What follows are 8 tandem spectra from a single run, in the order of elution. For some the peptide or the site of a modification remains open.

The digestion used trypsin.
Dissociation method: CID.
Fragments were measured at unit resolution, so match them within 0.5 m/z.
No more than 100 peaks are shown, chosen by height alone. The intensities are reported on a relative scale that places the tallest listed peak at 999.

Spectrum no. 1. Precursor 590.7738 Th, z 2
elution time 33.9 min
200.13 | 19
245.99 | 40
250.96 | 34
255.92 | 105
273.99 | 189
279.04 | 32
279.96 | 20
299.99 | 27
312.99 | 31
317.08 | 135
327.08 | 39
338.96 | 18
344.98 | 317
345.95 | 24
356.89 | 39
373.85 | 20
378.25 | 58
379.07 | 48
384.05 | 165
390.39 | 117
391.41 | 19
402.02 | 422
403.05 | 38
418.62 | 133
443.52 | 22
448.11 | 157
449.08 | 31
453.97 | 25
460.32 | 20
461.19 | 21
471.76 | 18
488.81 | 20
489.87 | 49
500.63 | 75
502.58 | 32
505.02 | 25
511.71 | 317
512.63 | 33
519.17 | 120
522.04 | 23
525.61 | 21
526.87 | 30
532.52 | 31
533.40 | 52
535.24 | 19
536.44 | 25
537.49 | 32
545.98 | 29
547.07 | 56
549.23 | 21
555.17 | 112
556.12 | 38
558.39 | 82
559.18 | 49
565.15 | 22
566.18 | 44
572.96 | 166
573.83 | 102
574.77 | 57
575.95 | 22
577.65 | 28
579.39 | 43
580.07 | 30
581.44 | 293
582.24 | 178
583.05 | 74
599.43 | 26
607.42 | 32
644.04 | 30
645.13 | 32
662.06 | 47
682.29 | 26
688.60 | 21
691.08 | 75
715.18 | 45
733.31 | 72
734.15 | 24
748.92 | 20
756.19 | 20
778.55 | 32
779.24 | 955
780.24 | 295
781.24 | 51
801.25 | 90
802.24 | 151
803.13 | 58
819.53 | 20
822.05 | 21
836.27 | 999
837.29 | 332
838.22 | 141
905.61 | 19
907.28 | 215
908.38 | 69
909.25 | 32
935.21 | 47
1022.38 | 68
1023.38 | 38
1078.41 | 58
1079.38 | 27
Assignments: b3-H2O = 255.92; b3 = 273.99; a4 = 317.08; b4 = 344.98; b5-H2O = 384.05; y7++ = 390.39; b5 = 402.02; b5 M+1 = 403.05; y8++ = 418.62; y4 = 448.11; y4 M+1 = 449.08; y10++ = 511.71; y5 = 519.17; y11++ = 555.17; precursor-H2O++ = 581.44; b7 = 662.06; y6 = 682.29; b8-H2O = 715.18; b8 = 733.31; b8 M+1 = 734.15; y7 = 779.24; y7 M+1 = 780.24; y8 = 836.27; y8 M+1 = 837.29; y9 = 907.28; y9 M+1 = 908.38; b10 = 935.21; y10 = 1022.38; y10 M+1 = 1023.38
Sequence: ASDAGPYACVAR (secure, 99%)
Molecular formula: C49H77N15O17S
Monoisotopic mass: 1179.5343 Da
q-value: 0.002

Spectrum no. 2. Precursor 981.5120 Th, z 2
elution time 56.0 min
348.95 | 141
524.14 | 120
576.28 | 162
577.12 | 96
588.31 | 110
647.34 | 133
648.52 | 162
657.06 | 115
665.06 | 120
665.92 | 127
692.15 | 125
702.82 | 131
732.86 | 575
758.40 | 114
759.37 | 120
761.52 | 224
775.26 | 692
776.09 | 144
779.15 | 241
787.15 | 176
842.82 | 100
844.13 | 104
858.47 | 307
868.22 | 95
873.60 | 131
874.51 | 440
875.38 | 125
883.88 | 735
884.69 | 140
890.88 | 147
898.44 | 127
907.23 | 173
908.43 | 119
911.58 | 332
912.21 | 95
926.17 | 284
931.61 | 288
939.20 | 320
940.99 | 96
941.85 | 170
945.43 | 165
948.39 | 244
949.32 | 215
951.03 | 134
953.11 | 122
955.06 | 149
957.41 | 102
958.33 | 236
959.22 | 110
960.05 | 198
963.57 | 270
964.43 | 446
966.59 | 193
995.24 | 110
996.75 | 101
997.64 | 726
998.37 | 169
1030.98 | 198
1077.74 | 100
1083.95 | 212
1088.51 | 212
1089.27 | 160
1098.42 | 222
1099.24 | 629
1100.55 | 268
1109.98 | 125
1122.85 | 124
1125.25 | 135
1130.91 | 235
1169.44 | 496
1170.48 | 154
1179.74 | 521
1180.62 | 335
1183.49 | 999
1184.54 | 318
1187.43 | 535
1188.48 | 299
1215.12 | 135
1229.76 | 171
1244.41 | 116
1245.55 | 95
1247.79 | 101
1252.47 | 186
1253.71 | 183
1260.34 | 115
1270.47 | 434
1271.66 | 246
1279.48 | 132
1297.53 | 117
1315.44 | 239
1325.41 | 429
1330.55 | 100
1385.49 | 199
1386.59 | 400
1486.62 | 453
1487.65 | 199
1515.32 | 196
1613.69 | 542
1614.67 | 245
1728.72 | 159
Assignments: y3 or a3 = 348.95; y5 = 576.28; b5 = 577.12; y6 = 647.34; b6 = 692.15; y7 = 775.26; y7 M+1 = 776.09; b7 = 779.15; y8 = 874.51; y8 M+1 = 875.38; b9-H2O = 957.41; b9-NH3 = 958.33; b9-NH3 M+1 = 959.22; b10 = 1088.51; b11-H2O = 1169.44; y11 = 1183.49; y11 M+1 = 1184.54; b11 = 1187.43; b11 M+1 = 1188.48; y12 = 1270.47; y12 M+1 = 1271.66; b12-H2O = 1297.53; y13 = 1385.49; b13 = 1386.59; y14 = 1486.62; y14 M+1 = 1487.65; b15 = 1613.69; b15 M+1 = 1614.67; b16 = 1728.72
Sequence: FTQVTDSPVLVQAQVN[+0.9840]SK (uncertain, 60%) or FTQVTDSPVLVQAQ[+0.9840]VNSK (uncertain, 40%)

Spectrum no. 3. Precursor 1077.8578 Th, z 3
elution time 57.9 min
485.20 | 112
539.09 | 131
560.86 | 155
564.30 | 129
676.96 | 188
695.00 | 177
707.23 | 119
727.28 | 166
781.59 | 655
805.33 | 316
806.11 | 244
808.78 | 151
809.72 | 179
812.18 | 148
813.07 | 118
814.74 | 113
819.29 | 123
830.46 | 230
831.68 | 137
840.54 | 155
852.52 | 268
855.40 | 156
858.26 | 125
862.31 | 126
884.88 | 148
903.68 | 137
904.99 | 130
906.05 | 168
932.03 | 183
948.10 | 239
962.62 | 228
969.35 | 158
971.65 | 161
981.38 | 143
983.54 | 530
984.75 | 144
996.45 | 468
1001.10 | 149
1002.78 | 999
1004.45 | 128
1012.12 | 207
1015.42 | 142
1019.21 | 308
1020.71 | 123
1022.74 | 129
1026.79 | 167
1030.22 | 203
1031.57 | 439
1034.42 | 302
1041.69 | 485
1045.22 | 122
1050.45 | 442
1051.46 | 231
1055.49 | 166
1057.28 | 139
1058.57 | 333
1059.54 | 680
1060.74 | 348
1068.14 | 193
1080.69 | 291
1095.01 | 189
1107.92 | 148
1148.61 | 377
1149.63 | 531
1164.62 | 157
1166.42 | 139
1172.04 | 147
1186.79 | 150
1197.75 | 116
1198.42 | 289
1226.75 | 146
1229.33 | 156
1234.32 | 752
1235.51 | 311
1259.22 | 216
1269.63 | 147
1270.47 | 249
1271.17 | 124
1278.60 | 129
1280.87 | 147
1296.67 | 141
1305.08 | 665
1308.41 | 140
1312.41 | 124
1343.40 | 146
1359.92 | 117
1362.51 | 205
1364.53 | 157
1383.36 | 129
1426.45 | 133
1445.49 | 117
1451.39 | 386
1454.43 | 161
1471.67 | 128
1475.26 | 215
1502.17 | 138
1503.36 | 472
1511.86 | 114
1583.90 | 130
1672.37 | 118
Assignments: y4-H2O = 485.20; y7 = 852.52; y27+++ = 983.54; y28+++ = 1002.78; b20++ = 1034.42; y10 = 1164.62; y22++ = 1234.32; b24++ = 1259.22; y23++ = 1269.63; y24++ = 1305.08; y25++ = 1362.51; y26++ = 1426.45; y28++ = 1503.36
Sequence: LLGPQNAAAVFQAQNSDVQDSPQHN[+0.9840]PEQAR (outside chance, 35%) or LLGPQNAAAVFQAQNSDVQDSPQHNPEQ[+0.9840]AR (outside chance, 10%) or LLGPQNAAAVFQAQNSDVQDSPQ[+0.9840]HNPEQAR (outside chance, 5%) or LLGPQNAAAVFQAQNSDVQ[+0.9840]DSPQHNPEQAR (outside chance, 5%)

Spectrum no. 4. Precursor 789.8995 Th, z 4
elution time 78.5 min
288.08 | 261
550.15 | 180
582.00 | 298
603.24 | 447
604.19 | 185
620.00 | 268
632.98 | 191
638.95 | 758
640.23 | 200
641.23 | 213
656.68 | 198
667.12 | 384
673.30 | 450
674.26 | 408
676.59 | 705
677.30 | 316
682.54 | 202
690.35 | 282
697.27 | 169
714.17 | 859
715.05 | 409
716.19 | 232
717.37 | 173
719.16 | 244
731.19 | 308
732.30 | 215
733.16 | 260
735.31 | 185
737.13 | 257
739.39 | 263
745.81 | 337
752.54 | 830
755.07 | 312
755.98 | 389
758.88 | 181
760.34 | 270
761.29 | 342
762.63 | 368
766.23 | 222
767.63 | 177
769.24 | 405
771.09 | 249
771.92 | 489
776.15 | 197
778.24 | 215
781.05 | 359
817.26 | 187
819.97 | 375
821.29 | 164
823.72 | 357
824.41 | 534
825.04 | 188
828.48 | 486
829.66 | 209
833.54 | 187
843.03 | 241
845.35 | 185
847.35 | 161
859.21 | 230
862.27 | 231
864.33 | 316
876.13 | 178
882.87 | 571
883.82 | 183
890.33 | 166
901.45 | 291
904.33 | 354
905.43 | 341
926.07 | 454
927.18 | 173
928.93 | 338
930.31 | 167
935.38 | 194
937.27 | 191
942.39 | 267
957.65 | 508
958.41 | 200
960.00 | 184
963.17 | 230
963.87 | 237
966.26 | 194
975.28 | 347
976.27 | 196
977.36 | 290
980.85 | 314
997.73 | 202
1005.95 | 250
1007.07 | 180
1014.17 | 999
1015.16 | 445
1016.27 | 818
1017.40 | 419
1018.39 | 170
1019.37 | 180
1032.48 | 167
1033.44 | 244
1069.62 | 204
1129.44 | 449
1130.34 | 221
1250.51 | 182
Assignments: y5 = 673.30; b19+++ = 676.59; b20+++ = 714.17; b21+++ = 752.54; b14++ = 767.63; y21+++ = 771.92; b15++ or y22+++ = 823.72; b23+++ = 828.48; b24+++ = 882.87; y7 = 901.45; b25+++ = 926.07; b17++ = 928.93; b18++ = 957.65; b19++ = 1014.17; y8 = 1016.27; y8 M+1 = 1017.40; y9 = 1129.44; y9 M+1 = 1130.34
Sequence: MHAAYIRPGGVHQDLPLGLLDDIYEFSK via the M+1 peak (outside chance, 30%) or MHAAYIRPGGVHQ[+0.9840]DLPLGLLDDIYEFSK (outside chance, 25%)

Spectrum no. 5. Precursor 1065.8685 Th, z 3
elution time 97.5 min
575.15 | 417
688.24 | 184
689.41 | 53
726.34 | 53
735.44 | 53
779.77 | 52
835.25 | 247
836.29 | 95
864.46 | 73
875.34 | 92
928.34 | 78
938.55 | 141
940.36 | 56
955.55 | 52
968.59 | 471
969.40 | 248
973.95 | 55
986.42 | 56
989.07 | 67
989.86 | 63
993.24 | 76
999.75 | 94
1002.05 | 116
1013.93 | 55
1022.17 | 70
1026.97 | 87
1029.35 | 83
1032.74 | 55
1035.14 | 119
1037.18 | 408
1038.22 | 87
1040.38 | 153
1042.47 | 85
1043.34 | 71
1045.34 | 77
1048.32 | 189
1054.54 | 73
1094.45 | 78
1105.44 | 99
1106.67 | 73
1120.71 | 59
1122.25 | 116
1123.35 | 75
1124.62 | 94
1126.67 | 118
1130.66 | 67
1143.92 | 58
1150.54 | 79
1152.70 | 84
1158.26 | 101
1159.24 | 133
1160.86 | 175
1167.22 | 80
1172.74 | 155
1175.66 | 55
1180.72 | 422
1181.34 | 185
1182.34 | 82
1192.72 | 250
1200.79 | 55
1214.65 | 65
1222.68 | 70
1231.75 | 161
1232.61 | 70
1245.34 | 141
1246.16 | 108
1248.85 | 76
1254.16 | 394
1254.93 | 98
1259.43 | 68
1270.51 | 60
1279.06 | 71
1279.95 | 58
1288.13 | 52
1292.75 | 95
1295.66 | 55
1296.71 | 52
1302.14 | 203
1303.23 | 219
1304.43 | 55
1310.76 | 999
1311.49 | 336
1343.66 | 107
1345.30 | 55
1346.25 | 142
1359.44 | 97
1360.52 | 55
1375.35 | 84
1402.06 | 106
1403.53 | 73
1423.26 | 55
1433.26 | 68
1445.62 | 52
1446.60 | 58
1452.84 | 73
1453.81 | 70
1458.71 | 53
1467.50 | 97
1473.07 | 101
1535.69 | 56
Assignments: y5 = 575.15; y6 = 688.24; y6 M+1 = 689.41; y7 = 835.25; y7 M+1 = 836.29; b14++ = 864.46; y16++ = 875.34; y17++ = 968.59; b16++ = 1002.05; y18++ = 1037.18; y9 = 1048.32; y10 = 1105.44; b20++ = 1180.72; y11 = 1192.72; y21++ = 1231.75; b21++ = 1254.16; b10 = 1259.43; y22++ = 1288.13; b22++ = 1310.76; b23++ = 1359.44; y24++ = 1402.06; b11 = 1445.62; b11 M+1 = 1446.60; y13 or b25++ = 1467.50
Sequence: LDYLDLYLIHWPQGFQSGNVFLPTDDK via the M+1 peak (probable, 90%)
Molecular formula: C151H216N34O43
Monoisotopic mass: 3193.5761 Da

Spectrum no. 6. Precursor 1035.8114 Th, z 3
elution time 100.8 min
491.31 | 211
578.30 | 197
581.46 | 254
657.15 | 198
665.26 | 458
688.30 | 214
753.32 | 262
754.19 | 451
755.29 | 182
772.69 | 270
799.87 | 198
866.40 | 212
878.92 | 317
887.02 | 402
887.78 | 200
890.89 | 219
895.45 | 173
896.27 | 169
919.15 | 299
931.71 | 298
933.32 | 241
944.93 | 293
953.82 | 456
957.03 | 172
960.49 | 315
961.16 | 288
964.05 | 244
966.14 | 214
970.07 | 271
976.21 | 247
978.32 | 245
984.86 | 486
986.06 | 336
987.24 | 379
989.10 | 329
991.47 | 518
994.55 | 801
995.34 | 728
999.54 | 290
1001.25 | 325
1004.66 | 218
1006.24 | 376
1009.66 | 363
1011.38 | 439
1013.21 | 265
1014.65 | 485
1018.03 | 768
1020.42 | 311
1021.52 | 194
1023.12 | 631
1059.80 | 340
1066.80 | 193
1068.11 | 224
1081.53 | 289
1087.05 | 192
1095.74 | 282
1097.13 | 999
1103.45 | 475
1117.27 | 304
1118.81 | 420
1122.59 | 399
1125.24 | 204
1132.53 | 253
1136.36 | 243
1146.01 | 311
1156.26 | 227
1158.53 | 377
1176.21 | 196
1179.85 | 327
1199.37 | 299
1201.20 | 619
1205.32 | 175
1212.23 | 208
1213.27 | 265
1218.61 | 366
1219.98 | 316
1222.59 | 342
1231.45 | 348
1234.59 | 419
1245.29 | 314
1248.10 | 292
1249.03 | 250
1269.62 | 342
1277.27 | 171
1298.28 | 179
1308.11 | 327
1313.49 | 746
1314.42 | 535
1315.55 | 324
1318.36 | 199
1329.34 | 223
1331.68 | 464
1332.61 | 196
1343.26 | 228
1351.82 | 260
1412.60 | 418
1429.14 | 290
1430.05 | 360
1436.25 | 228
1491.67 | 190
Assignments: y4 = 491.31; y10++ = 578.30; b7-NH3 = 688.30; y6 = 753.32; y7 = 866.40; b9 = 933.32; y17++ = 994.55; b12 = 1218.61; y11 = 1269.62; b13 = 1331.68; b13 M+1 = 1332.61; y24++ = 1343.26; b26++ = 1429.14; b14 = 1491.67
Sequence: AGQYDGLVELATIC[+57.0215]ALC[+57.0215]NDSSLDFNETK via the M+1 peak (uncertain, 60%) or AGQYDGLVELATIC[+57.0215]ALC[+57.0215]N[+0.9840]DSSLDFNETK (outside chance, 15%)

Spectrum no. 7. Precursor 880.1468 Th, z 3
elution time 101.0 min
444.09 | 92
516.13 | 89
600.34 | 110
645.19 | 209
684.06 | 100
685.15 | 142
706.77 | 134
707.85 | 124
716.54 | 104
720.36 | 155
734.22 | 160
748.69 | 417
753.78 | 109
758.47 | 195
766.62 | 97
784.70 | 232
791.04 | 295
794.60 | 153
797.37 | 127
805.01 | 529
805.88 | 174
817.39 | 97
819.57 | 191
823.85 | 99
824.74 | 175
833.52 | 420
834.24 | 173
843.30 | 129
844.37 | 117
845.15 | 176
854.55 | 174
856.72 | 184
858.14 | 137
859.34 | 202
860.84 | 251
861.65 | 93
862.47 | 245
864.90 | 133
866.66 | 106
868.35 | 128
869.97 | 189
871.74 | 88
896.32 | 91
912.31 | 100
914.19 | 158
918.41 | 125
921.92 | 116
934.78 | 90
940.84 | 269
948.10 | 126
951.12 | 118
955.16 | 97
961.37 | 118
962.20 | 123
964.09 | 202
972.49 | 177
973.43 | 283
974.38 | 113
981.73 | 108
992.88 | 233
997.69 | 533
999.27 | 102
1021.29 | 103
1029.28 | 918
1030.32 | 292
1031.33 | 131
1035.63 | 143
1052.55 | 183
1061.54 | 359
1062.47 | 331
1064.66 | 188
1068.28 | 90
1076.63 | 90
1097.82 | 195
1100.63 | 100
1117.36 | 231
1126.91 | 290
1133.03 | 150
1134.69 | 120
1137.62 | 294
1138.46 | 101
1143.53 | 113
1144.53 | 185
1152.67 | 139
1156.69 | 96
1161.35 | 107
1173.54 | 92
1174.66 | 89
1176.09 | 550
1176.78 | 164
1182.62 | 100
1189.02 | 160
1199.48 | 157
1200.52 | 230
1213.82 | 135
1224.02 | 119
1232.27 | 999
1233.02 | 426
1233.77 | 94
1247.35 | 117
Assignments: b12++ = 685.15; b13++ = 720.36; b14++ = 748.69; y6 = 758.47; b16++ = 834.24; y8 = 972.49; b19++ = 997.69; b10 or y21++ = 1134.69; b22++ = 1176.09
Sequence: LQ[+0.9840]QHGIPVFIFSAGIGDVLEEVIR (uncertain, 45%) or LQQ[+0.9840]HGIPVFIFSAGIGDVLEEVIR (uncertain, 40%)

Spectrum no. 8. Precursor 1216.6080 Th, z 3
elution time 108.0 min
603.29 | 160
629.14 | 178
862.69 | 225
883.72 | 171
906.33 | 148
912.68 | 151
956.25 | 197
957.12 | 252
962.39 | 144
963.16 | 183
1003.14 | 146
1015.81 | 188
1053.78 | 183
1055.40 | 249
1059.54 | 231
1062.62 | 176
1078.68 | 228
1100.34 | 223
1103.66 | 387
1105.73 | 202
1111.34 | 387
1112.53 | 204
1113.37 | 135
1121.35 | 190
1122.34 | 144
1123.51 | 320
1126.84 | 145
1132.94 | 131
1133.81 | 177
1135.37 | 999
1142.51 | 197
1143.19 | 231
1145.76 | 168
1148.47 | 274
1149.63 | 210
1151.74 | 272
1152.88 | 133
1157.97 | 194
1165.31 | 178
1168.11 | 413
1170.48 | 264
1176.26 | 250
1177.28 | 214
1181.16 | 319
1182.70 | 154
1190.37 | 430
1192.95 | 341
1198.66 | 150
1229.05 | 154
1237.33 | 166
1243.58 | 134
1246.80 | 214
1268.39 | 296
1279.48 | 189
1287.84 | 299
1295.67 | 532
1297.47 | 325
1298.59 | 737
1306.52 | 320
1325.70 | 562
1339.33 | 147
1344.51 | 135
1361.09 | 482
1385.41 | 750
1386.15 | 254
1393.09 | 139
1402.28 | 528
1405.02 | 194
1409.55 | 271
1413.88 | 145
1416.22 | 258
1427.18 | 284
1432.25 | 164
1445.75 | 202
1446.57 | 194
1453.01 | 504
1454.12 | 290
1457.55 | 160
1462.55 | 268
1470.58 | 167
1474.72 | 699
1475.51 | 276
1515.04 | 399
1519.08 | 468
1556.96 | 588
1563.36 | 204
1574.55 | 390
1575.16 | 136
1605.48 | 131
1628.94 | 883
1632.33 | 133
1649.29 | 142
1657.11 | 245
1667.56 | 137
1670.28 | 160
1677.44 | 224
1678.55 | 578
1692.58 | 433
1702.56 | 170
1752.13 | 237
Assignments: b19++ = 956.25; y19++ = 1111.34; y20++ = 1176.26; b13-H2O = 1279.48; b24++ or b13 = 1297.47; y11 = 1298.59; y12 = 1445.75; y12 M+1 = 1446.57; y26++ = 1453.01; y13 = 1574.55
Sequence: KPPTFGDASVIALELLNSGYEFDEGSIIFN[+0.9840]QFK (outside chance, 15%) or KPPTFGDASVIALELLNSGYEFDEGSIIFNQ[+0.9840]FK (outside chance, 10%) or KPPTFGDASVIALELLN[+0.9840]SGYEFDEGSIIFNQFK (outside chance, 5%)